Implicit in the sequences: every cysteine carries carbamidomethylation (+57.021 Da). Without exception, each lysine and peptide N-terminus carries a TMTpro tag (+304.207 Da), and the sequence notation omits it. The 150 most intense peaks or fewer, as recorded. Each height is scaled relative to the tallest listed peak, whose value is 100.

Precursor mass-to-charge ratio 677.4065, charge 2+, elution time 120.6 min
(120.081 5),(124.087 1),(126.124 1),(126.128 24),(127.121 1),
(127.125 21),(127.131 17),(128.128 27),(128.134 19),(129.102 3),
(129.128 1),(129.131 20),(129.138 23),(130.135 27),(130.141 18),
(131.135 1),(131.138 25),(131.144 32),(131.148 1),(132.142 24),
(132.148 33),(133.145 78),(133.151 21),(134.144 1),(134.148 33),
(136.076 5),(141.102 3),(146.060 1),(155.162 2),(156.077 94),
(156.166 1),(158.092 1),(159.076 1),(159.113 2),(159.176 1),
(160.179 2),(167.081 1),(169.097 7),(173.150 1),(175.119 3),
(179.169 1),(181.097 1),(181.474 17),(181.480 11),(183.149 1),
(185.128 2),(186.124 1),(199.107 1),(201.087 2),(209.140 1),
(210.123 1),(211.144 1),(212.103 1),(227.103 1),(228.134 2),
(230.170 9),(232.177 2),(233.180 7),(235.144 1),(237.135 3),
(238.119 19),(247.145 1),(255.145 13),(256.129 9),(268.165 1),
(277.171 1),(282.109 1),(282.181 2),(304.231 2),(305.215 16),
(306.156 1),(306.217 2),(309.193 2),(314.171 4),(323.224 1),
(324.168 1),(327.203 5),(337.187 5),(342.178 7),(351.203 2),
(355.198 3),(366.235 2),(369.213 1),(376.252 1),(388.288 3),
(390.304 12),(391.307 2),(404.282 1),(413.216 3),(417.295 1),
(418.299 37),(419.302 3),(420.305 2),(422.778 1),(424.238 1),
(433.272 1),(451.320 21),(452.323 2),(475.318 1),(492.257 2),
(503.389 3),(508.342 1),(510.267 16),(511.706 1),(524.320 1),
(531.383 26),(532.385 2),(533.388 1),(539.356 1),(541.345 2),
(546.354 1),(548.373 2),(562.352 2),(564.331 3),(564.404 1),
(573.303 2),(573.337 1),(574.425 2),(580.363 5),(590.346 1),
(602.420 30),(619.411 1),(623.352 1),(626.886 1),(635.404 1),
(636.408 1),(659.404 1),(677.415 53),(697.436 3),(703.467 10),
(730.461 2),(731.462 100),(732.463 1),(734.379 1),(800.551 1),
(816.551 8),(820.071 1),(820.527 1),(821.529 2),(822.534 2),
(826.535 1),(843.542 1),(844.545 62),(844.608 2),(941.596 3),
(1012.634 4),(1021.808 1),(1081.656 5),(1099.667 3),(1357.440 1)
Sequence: LLAELPASVH
Confidence in the match: 99%
Modified residues: only the fixed ones
Calculated monoisotopic mass: 1352.7988 Da
Error: -0.3 ppm
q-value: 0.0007
Measured neutral mass: 1352.798 Da
Termini: one end was not made by the enzyme
Explained peaks:
- y1, 156.08
- y2, 255.15
- y3, 342.18
- y4, 413.22
- y5, 510.27
- y6, 623.35
- b1, 418.30
- b2, 531.38
- b3, 602.42
- b4, 731.46
- b5, 844.55
- b6, 941.60
- b7, 1012.63
- b8, 1099.67
- y2-H2O, 237.14
- y3-H2O, 324.17
- y5-H2O, 492.26
- y7-H2O, 734.38
- b5-H2O, 826.54
- b8-H2O, 1081.66
- a1, 390.30
- a2, 503.39
- a3, 574.43
- a4, 703.47
- a5, 816.55
- internal-PA-CO, 141.10
- internal-AS, 159.08
- internal-PA, 169.10
- internal-LP-CO, 183.15
- internal-LA, 185.13
- internal-AE, 201.09
- internal-LP, 211.14
- internal-PAS-H2O, 238.12
- internal-PAS, 256.13
- internal-LPA, 282.18
- internal-LAE, 314.17
- internal-PASV, 355.20
- internal-LPAS, 369.21
- cleaved tag, 305.22
- reporter ion, 126.12
- reporter ion, 126.13
- reporter ion, 127.12
- reporter ion, 127.13
- reporter ion, 127.13
- reporter ion, 128.13
- reporter ion, 128.13
- reporter ion, 129.13
- reporter ion, 129.13
- reporter ion, 129.14
- reporter ion, 130.14
- reporter ion, 130.14
- reporter ion, 131.14
- reporter ion, 131.14
- reporter ion, 131.14
- reporter ion, 131.15
- reporter ion, 132.14
- reporter ion, 132.15
- reporter ion, 133.15
- reporter ion, 133.15
- reporter ion, 134.14
- reporter ion, 134.15
- cleaved tag+i, 306.22
- a1+i, 391.31
- b1+i, 419.30
- b1+2i, 420.31
- b2+i, 532.39
- b4+i, 732.46

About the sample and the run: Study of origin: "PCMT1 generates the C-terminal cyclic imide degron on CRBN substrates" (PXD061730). Species in the dataset: Homo sapiens and Mus musculus. Sample details: run type: fraction series; material: hippocampus; tmt channels: wild type and Crbn knockout mice (4 each); fraction: 14. The enzyme used for digestion was trypsin. Fragmentation by HCD; spectra measured on Orbitrap Eclipse.